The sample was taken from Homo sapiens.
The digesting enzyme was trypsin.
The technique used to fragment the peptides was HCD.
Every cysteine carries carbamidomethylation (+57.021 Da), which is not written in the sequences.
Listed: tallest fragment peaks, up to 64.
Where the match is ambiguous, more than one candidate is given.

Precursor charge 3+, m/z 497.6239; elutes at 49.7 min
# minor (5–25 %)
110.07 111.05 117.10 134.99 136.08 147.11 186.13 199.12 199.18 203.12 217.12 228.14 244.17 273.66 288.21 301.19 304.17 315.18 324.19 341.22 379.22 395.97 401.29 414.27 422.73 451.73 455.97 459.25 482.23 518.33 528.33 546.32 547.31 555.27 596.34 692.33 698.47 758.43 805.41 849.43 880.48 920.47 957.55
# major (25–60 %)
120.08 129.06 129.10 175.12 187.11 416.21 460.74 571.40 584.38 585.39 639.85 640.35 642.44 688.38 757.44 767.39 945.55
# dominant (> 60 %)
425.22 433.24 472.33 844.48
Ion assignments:
175.12 y1
288.21 y2
401.29 y3
472.33 y4
571.40 y5
642.44 y6
945.55 y9
199.12 b1
433.24 b3
217.12 b3^2
546.32 b4
273.66 b4^2
324.19 b5^2
849.43 b7
425.22 b7^2
920.47 b8
460.74 b8^2
315.18 b5-H2O^2
416.21 b7-H2O^2
451.73 b8-H2O^2
518.33 a4
110.07 imm(H)
Putative IDs:
* [Acetyl]-RPHLTSDAVALLR, probability 99%
Mass error: +8.9 ppm
Bond coverage: 10 of 12
Measured neutral mass: 1489.850 Da
Residues the ladder does not order: P2-H3, S6-D7